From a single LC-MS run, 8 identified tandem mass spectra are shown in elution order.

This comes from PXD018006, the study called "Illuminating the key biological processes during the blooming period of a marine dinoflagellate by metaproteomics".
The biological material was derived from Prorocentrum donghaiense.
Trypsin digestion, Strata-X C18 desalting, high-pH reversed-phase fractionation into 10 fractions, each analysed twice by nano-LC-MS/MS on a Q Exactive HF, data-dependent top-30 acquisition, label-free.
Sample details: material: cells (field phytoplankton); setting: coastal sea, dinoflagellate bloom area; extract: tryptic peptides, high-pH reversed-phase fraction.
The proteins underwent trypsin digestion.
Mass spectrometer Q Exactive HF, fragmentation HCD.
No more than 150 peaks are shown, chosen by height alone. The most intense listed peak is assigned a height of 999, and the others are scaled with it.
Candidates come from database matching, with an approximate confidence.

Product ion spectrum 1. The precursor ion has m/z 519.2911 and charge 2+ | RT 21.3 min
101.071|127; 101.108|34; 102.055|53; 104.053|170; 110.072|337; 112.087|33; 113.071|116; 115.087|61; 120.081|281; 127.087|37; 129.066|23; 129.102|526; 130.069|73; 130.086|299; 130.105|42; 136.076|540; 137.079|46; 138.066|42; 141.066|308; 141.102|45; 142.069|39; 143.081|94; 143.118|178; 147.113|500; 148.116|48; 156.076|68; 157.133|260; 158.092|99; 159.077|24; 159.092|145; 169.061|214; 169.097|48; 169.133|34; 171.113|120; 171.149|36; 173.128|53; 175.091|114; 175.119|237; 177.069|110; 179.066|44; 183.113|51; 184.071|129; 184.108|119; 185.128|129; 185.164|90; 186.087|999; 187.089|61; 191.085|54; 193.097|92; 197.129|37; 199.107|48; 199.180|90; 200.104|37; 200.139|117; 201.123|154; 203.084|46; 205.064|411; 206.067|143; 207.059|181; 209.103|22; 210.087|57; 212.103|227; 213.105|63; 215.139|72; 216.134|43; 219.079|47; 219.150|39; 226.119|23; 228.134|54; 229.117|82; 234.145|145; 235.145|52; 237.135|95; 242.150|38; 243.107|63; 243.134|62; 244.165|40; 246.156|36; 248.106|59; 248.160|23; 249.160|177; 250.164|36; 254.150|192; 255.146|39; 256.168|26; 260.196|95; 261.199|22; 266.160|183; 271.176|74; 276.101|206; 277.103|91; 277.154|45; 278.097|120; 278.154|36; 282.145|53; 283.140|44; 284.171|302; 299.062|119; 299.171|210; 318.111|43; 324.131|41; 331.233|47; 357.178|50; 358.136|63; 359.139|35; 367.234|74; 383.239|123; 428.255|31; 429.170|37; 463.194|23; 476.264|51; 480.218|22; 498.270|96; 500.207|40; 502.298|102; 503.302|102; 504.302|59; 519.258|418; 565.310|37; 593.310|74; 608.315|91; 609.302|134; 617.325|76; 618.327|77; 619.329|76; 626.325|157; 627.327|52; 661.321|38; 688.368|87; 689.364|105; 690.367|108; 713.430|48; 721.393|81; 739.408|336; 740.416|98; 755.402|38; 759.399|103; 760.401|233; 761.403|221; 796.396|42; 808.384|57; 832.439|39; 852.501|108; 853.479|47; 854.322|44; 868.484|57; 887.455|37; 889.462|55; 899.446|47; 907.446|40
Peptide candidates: {"ANILQDVHK": "very high"}
Explained peaks: 186.09: b(2) | 129.10: y(1)-H2O | 147.11: y(1) | 110.07: immonium H | 739.41: y(6) | 284.17: y(2) | 130.09: y(1)-NH3 | 169.06: b(2)-NH3 | 299.17: b(3) | 266.16: y(2)-H2O | 626.33: y(5) | 609.30: y(5)-NH3 | 101.07: immonium Q | 383.24: y(3) | 852.50: y(7) | 158.09: a(2) | 740.42: y(6) isotope | 498.27: y(4) | 608.32: y(5)-H2O | 721.39: y(6)-H2O | 271.18: a(3) | 187.09: b(2) isotope | 282.15: b(3)-NH3 | 627.33: y(5) isotope | 357.18: internal-LQD | 148.12: y(1) isotope | 130.11: y(1)-H2O isotope | 101.11: immonium K | 480.22: internal-QDVH

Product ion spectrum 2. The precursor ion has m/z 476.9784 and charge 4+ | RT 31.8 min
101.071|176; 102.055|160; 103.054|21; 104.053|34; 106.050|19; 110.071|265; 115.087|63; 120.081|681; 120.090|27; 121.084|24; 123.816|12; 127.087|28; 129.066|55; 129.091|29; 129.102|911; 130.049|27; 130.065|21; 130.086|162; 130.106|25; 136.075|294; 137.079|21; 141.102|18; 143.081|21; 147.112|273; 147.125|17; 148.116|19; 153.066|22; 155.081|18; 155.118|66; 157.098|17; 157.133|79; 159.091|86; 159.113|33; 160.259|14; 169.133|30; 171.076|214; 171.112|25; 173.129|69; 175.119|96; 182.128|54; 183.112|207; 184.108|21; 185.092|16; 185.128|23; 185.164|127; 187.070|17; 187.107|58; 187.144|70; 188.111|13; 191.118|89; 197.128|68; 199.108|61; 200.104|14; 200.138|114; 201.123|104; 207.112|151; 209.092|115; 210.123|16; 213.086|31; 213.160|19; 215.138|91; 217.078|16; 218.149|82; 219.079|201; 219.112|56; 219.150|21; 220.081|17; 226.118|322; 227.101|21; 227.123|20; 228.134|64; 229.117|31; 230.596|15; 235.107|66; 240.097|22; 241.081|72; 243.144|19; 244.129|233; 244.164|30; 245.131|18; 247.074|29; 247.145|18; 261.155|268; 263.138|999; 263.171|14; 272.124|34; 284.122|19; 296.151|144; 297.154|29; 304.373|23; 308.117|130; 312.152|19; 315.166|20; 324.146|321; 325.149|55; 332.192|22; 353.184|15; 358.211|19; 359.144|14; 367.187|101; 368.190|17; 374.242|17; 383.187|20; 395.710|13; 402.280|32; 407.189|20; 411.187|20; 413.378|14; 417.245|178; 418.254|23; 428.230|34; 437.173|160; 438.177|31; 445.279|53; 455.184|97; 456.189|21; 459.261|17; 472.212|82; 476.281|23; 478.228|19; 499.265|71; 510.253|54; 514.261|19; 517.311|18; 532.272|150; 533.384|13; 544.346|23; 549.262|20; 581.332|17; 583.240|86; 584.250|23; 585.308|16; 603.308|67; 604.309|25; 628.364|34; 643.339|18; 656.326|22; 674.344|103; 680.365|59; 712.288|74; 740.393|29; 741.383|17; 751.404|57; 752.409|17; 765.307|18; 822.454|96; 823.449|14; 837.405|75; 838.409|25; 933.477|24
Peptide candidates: {"HWMQEIDKYAADGVNK": "very high"}
Explained peaks: 129.10: y(1)-H2O | 324.15: b(2) | 136.08: immonium Y | 147.11: y(1) | 261.16: y(2) | 110.07: immonium H | 244.13: y(2)-NH3 | 417.25: y(4) | 101.07: immonium Q | 130.09: y(1)-NH3 | 102.06: immonium E | 437.17: b(3)-H2O | 532.27: y(5) | 296.15: a(2) | 674.34: y(7) | 455.18: b(3) | 583.24: b(4) | 159.09: immonium W | 837.41: y(8) | 712.29: b(5) | 603.31: y(6) | 325.15: b(2) isotope | 104.05: immonium M | 272.12: internal-DGV | 438.18: b(3)-H2O isotope | 297.15: a(2) isotope | 838.41: y(8) isotope | 604.31: y(6) isotope | 656.33: y(7)-H2O | 137.08: immonium Y isotope | 456.19: b(3) isotope | 411.19: b(9)+++ | 407.19: internal-DKY | 478.23: internal-DKYA | 514.26: y(5)-H2O | 243.14: y(2)-H2O | 148.12: y(1) isotope | 245.13: y(2)-NH3 isotope

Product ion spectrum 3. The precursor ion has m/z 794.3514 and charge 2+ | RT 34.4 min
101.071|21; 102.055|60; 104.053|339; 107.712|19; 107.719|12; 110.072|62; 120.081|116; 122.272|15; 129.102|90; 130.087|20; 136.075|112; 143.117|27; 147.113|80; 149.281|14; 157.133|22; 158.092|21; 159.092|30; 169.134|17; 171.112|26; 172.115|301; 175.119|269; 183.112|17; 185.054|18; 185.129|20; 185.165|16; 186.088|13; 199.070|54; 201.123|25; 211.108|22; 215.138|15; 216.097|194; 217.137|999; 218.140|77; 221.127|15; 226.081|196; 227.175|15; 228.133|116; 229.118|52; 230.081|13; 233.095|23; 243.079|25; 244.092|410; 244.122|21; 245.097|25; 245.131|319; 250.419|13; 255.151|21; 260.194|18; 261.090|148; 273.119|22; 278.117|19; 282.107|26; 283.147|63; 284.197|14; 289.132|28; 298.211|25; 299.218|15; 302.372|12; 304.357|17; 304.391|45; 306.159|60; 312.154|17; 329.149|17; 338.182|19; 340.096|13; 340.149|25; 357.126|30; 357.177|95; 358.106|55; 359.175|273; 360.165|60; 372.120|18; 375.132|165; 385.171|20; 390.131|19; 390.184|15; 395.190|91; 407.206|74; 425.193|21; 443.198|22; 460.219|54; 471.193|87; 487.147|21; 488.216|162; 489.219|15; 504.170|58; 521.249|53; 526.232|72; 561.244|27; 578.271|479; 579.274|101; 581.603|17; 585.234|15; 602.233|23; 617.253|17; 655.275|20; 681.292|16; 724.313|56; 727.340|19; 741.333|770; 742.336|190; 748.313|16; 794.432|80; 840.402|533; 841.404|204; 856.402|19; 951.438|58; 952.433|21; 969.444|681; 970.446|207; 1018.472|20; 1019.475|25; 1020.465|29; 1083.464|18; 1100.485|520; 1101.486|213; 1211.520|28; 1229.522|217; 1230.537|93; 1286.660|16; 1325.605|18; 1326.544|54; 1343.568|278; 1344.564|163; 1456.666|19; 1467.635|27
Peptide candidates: {"MLNEMEVYGNTMR": "very high"}
Explained peaks: 217.14: a(2) | 741.33: y(6) | 969.44: y(8) | 840.40: y(7) | 1100.49: y(9) | 578.27: y(5) | 244.09: internal-NE | 104.05: immonium M | 245.13: b(2) | 1343.57: y(11) | 359.18: b(3) | 175.12: y(1) | 1229.52: y(10) | 1101.49: y(9) isotope | 970.45: y(8) isotope | 841.40: y(7) isotope | 226.08: internal-NE-H2O | 216.10: internal-NT | 742.34: y(6) isotope | 375.13: internal-NEM | 1344.56: y(11) isotope | 488.22: b(4) | 261.09: internal-EM | 228.13: internal-LN | 136.08: immonium Y | 579.27: y(5) isotope | 357.18: internal-LNE | 471.19: b(4)-NH3 | 218.14: a(2) isotope | 407.21: y(3) | 102.06: immonium E | 306.16: y(2) | 951.44: y(8)-H2O | 724.31: y(6)-NH3 | 460.22: a(4) | 1326.54: y(11)-NH3 | 521.25: y(4) | 229.12: internal-EV | 1211.52: y(10)-H2O | 289.13: y(2)-NH3 | 561.24: y(5)-NH3 | 201.12: internal-EV-CO | 245.10: internal-NE isotope | 243.08: internal-EM-H2O | 602.23: b(5)-NH3 | 233.10: internal-TM | 211.11: internal-EV-H2O | 273.12: internal-GNT | 952.43: y(8)-H2O isotope | 158.09: y(1)-NH3 | 390.13: internal-EME | 1083.46: y(9)-NH3 | 372.12: internal-EME-H2O | 390.18: y(3)-NH3 | 489.22: b(4) isotope

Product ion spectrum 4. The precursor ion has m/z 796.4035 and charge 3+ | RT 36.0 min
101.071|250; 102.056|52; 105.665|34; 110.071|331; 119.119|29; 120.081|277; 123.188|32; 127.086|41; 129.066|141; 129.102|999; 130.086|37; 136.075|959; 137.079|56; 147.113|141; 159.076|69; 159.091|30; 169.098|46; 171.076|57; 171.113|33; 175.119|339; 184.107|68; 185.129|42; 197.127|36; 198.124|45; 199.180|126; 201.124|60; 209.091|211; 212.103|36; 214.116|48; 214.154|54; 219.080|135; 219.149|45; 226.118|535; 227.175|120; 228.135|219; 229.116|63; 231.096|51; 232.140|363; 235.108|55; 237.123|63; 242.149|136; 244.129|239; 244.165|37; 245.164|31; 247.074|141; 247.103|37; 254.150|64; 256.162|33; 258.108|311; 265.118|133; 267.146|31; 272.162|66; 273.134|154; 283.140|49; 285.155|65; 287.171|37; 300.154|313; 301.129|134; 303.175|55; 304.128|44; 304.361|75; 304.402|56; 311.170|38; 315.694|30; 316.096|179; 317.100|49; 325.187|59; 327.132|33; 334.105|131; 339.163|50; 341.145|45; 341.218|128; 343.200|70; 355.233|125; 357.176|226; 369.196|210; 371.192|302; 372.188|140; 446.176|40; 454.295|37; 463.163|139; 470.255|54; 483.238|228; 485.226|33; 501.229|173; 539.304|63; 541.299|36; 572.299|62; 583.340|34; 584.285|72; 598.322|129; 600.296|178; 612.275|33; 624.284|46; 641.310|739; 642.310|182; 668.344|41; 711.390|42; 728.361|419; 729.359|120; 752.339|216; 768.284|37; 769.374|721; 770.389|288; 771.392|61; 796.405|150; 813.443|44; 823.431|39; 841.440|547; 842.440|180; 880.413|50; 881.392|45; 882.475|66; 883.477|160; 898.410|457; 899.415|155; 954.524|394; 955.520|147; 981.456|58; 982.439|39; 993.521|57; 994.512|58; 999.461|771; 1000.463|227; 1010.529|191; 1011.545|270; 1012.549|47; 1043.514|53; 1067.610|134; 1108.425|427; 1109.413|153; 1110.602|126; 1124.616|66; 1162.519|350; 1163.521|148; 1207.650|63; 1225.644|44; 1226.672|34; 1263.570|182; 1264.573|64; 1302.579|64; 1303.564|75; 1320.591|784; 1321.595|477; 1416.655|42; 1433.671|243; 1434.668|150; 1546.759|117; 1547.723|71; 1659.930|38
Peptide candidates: {"DKGAEVQILLGTYTEQGTNHGR": "very high"}
Explained peaks: 136.08: immonium Y | 1320.59: y(12) | 999.46: y(9) | 641.31: y(6) | 769.37: y(7) | 841.44: b(8) | 226.12: b(2)-H2O | 1321.60: y(12) isotope | 898.41: y(8) | 728.36: b(7) | 954.52: b(9) | 232.14: y(2) | 1162.52: y(10) | 175.12: y(1) | 110.07: immonium H | 300.15: internal-AEV | 258.11: internal-EQ | 101.07: immonium Q | 1433.67: y(13) | 244.13: b(2) | 483.24: y(4) | 1000.46: y(9) isotope | 357.18: internal-EVQ | 228.14: internal-VQ | 752.34: y(7)-NH3 | 369.20: y(3) | 1263.57: y(11) | 642.31: y(6) isotope | 842.44: b(8) isotope | 600.30: b(6) | 501.23: b(5) | 899.42: y(8) isotope | 796.41: parent+++ | 1434.67: y(13) isotope | 1163.52: y(10) isotope | 955.52: b(9) isotope | 129.07: internal-GA | 372.19: b(4) | 242.15: internal-QI | 1067.61: b(10) | 265.12: internal-TY | 341.22: internal-VQI | 199.18: internal-IL-CO | 355.23: internal-QIL | 227.18: internal-IL | 729.36: b(7) isotope | 1546.76: y(14) | 1303.56: y(12)-NH3 | 584.29: y(5) | 159.08: internal-GT | 272.16: internal-LGT | 254.15: internal-LGT-H2O | 1264.57: y(11) isotope | 1302.58: y(12)-H2O | 229.12: internal-EV | 237.12: internal-TY-CO | 572.30: a(6) | 201.12: internal-EV-CO | 981.46: y(9)-H2O | 137.08: immonium Y isotope | 214.15: internal-QI-CO | 102.06: immonium E | 231.10: internal-TE | 283.14: b(3)-H2O | 624.28: y(6)-NH3 | 881.39: y(8)-NH3 | 813.44: a(8) | 1416.66: y(13)-NH3 | 982.44: y(9)-NH3 | 823.43: b(8)-H2O | 171.11: internal-LG

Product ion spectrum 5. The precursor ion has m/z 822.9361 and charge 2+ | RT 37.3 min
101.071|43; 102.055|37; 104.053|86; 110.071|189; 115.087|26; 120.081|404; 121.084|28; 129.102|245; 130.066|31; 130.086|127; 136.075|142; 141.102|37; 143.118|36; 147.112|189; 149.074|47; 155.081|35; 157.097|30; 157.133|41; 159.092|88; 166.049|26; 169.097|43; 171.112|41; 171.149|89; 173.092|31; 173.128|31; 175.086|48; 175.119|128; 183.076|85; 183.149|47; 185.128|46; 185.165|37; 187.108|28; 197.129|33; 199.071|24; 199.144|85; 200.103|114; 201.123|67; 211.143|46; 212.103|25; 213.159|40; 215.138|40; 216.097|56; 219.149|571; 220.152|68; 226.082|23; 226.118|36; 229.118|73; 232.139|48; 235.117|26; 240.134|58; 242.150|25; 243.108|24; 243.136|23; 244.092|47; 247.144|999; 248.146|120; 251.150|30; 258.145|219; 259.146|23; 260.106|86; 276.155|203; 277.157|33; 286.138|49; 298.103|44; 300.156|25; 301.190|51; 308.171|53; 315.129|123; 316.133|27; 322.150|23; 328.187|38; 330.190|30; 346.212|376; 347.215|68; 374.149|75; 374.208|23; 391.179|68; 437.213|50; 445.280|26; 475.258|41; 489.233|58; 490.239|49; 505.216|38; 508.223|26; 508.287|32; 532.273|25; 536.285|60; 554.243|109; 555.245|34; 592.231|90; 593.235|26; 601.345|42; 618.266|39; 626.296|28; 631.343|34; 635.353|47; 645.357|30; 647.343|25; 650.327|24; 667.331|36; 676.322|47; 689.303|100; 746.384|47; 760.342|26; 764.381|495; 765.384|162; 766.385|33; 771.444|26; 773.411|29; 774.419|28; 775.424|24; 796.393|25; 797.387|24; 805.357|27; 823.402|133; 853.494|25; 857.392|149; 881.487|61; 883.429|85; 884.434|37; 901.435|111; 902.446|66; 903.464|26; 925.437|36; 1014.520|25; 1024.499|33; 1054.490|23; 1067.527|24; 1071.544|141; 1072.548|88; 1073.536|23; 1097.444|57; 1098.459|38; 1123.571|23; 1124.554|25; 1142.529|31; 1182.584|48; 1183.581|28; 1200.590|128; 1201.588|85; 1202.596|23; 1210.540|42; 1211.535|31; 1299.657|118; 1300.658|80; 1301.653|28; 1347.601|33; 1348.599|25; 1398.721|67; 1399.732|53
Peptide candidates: {"VFVVEGLHPIYDEK": "very high"}
Explained peaks: 247.14: b(2) | 219.15: a(2) | 764.38: y(6) | 120.08: immonium F | 346.21: b(3) | 129.10: y(1)-H2O | 258.15: y(2)-H2O | 276.16: y(2) | 147.11: y(1) | 110.07: immonium H | 765.38: y(6) isotope | 136.08: immonium Y | 1071.54: y(9) | 1200.59: y(10) | 130.09: y(1)-NH3 | 248.15: b(2) isotope | 1299.66: y(11) | 901.44: y(7) | 554.24: y(4) | 171.15: internal-VV-CO | 1072.55: y(9) isotope | 883.43: y(7)-H2O | 1201.59: y(10) isotope | 199.14: internal-VV | 1300.66: y(11) isotope | 229.12: internal-VE | 220.15: a(2) isotope | 347.22: b(3) isotope | 391.18: y(3) | 201.12: internal-VE-CO | 1398.72: y(12) | 902.45: y(7) isotope | 881.49: b(8) | 489.23: internal-PIYD | 308.17: internal-GLH | 1399.73: y(12) isotope | 437.21: internal-EGLH | 286.14: internal-VEG | 1182.58: y(10)-H2O | 183.15: internal-PI-CO | 211.14: internal-PI | 171.11: internal-GL | 328.19: internal-VVE | 102.06: immonium E | 884.43: y(7)-H2O isotope | 143.12: internal-GL-CO | 667.33: y(5) | 631.34: b(6) | 555.25: y(4) isotope | 277.16: y(2) isotope | 766.39: y(6) 2nd isotope | 251.15: internal-LH | 121.08: immonium F isotope | 1301.65: y(11) 2nd isotope | 1183.58: y(10)-H2O isotope | 445.28: b(4) | 235.12: internal-HP | 1014.52: y(8) | 300.16: internal-EGL | 853.49: a(8) | 650.33: y(11)++ | 259.15: y(2)-H2O isotope | 374.21: internal-PIY | 1202.60: y(10) 2nd isotope

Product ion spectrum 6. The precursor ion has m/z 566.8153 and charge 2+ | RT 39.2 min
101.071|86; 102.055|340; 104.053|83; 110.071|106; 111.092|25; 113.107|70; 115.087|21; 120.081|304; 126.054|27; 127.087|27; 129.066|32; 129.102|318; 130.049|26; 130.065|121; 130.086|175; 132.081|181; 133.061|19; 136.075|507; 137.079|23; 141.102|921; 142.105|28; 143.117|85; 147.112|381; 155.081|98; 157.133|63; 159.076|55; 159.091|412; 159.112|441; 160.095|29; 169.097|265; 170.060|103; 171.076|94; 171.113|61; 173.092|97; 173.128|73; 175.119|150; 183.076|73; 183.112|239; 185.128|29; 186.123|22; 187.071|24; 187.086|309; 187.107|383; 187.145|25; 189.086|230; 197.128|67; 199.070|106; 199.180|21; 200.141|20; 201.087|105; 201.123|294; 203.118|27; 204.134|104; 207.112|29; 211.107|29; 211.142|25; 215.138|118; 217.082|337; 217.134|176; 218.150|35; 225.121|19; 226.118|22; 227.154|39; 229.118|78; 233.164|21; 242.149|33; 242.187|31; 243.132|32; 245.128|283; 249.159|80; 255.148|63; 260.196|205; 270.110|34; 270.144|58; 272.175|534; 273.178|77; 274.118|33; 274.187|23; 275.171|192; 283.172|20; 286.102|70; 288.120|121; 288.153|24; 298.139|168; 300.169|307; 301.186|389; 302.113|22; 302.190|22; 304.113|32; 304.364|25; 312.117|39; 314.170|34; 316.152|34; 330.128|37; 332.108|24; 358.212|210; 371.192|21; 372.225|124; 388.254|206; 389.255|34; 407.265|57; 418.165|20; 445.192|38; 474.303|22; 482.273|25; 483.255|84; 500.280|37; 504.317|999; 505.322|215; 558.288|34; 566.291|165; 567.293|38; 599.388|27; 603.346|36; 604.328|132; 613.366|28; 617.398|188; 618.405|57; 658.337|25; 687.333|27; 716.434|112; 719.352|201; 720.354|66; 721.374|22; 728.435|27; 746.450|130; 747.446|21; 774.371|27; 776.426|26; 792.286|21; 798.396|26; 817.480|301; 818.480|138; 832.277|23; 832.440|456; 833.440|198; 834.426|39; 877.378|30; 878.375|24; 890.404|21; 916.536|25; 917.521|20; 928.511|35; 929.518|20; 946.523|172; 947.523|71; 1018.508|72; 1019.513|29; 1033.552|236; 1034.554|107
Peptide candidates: {"VSEAELPFLK": "very high"}
Explained peaks: 504.32: y(4) | 159.11: a(2) | 187.11: b(2) | 147.11: y(1) | 102.06: immonium E | 129.10: y(1)-H2O | 120.08: immonium F | 817.48: y(7) | 169.10: b(2)-H2O | 1033.55: y(9) | 505.32: y(4) isotope | 358.21: internal-LPF | 260.20: y(2) | 617.40: y(5) | 130.09: y(1)-NH3 | 946.52: y(8) | 298.14: b(3)-H2O | 818.48: y(7) isotope | 746.45: y(6) | 288.12: internal-SEA | 1034.55: y(9) isotope | 947.52: y(8) isotope | 618.41: y(5) isotope | 407.27: y(3) | 312.12: internal-EAE-H2O | 330.13: internal-EAE | 928.51: y(8)-H2O | 270.11: internal-SEA-H2O | 389.26: y(3)-H2O | 314.17: internal-AEL | 316.15: b(3) | 242.19: y(2)-H2O | 728.44: y(6)-H2O | 288.15: a(3) | 929.52: y(8)-H2O isotope

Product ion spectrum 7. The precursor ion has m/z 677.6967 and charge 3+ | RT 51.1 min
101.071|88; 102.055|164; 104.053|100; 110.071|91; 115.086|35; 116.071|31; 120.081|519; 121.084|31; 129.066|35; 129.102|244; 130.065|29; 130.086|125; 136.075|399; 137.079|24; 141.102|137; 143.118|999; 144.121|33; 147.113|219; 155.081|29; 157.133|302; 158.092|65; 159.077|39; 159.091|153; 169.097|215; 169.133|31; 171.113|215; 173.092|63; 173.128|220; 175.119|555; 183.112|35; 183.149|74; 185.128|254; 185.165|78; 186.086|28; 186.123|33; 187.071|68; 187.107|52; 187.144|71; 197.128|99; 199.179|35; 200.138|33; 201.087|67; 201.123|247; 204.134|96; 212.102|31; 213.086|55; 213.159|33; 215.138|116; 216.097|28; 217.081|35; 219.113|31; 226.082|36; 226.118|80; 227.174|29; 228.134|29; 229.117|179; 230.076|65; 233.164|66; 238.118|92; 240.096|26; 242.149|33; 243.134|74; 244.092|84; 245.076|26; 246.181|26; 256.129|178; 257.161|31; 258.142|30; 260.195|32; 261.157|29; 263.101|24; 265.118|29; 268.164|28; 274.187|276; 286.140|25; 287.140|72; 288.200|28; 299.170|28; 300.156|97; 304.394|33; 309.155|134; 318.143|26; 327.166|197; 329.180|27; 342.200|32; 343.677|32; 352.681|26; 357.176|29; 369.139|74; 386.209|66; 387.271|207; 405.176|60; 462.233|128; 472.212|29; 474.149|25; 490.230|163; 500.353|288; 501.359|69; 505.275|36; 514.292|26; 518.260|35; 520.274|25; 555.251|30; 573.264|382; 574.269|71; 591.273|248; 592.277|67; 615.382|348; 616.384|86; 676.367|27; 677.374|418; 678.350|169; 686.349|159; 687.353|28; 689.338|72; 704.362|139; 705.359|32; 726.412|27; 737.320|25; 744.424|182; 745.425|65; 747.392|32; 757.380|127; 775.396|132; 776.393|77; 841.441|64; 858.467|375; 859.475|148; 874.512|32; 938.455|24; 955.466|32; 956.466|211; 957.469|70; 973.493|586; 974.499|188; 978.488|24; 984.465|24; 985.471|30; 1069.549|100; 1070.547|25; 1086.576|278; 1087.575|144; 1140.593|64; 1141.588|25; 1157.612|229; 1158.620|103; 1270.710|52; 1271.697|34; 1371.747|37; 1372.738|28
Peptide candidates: {"GIPASAYTIALDNEDLLVR": "very high"}
Explained peaks: 143.12: a(2) | 973.49: y(8) | 175.12: y(1) | 136.08: immonium Y | 858.47: y(7) | 615.38: y(5) | 157.13: internal-IA-CO | 500.35: y(4) | 1086.58: y(9) | 274.19: y(2) | 185.13: internal-IA | 591.27: internal-PASAYT | 201.12: internal-LD-CO | 1157.61: y(10) | 169.10: internal-PA | 171.11: b(2) | 956.47: y(8)-NH3 | 387.27: y(3) | 327.17: internal-PASA | 974.50: y(8) isotope | 744.42: y(6) | 229.12: internal-LD | 256.13: internal-PAS | 102.06: immonium E | 490.23: internal-PASAY | 859.48: y(7) isotope | 1087.58: y(9) isotope | 141.10: internal-PA-CO | 215.14: internal-TI | 1158.62: y(10) isotope | 1069.55: y(9)-NH3 | 197.13: internal-TI-H2O | 300.16: internal-ALD | 238.12: internal-PAS-H2O | 616.38: y(5) isotope | 244.09: internal-NE | 185.17: internal-LV-CO | 187.14: internal-TI-CO | 957.47: y(8)-NH3 isotope | 501.36: y(4) isotope | 592.28: internal-PASAYT isotope | 230.08: internal-DN | 158.09: y(1)-NH3 | 745.43: y(6) isotope | 1140.59: y(10)-NH3 | 841.44: y(7)-NH3 | 1270.71: y(11) | 159.08: internal-AS | 1371.75: y(12) | 226.08: internal-NE-H2O | 199.18: internal-LL-CO | 217.08: internal-ED-CO | 144.12: a(2) isotope | 213.16: internal-LV | 342.20: internal-DLL | 257.16: y(2)-NH3 | 227.17: internal-LL | 265.12: internal-YT | 216.10: internal-NE-CO | 268.16: b(3) | 726.41: y(6)-H2O | 245.08: internal-ED | 1070.55: y(9)-NH3 isotope | 474.15: internal-DNED | 1141.59: y(10)-NH3 isotope | 137.08: immonium Y isotope

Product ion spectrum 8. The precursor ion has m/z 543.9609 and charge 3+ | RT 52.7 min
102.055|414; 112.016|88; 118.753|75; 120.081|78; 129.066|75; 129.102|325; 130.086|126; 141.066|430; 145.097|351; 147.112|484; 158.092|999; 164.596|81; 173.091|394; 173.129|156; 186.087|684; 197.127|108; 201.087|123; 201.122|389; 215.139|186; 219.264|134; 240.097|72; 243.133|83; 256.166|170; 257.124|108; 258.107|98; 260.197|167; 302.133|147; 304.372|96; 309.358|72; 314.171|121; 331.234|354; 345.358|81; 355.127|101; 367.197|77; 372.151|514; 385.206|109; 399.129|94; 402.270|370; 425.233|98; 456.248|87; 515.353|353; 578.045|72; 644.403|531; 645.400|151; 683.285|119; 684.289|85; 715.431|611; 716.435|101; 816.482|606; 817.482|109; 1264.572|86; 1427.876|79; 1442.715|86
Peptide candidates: {"NAADIESLTAEIAALK": "very high"}
Explained peaks: 158.09: a(2) | 186.09: b(2) | 715.43: y(7) | 816.48: y(8) | 644.40: y(6) | 372.15: b(4) | 147.11: y(1) | 102.06: immonium E | 173.09: internal-TA | 201.12: internal-SL | 402.27: y(4) | 331.23: y(3) | 515.35: y(5) | 145.10: internal-TA-CO | 129.10: y(1)-H2O | 215.14: internal-LT | 256.17: internal-IAA | 260.20: y(2) | 173.13: internal-SL-CO | 645.40: y(6) isotope | 302.13: internal-TAE | 130.09: y(1)-NH3 | 201.09: internal-AE | 314.17: internal-AEI | 817.48: y(8) isotope | 385.21: internal-AEIA | 197.13: internal-LT-H2O | 257.12: b(3) | 355.13: b(4)-NH3 | 716.44: y(7) isotope | 258.11: internal-AAD | 243.13: internal-IE | 240.10: b(3)-NH3